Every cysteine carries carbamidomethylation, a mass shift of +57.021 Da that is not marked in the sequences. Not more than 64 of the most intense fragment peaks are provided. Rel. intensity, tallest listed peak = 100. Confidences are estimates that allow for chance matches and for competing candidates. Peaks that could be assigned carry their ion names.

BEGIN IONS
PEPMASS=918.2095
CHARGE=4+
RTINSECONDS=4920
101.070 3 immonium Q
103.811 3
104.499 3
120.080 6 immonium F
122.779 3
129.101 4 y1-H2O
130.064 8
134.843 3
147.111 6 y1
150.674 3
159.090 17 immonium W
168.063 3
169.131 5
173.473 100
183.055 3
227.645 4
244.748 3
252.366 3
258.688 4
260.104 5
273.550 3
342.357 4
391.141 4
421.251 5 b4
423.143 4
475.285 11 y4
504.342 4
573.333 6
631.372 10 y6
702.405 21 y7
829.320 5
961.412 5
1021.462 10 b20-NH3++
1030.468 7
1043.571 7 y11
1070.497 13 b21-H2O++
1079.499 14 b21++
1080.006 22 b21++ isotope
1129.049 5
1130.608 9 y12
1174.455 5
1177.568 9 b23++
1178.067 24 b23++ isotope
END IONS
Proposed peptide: LGIHSSSFNGYILGEHGDSSVPVWSGANVAGVSLQK
P(correct): 90%
Mods: none; Intensity explained: 48%; Backbone bonds with an ion: 9 of 35; From protein: L-lactate dehydrogenase (ROHU_026592, A0A498MKB6); Protein's organism: Labeo rohita; Observed mass: 3668.809 Da

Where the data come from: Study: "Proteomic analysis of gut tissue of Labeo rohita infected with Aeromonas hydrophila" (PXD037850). The biological material was derived from Labeo rohita. The sample: material: intestine tissue; treatment: vehicle (PBS injection); time: 48 hours post infection. The proteins underwent trypsin digestion. Instrument = Orbitrap Fusion; fragmentation = HCD.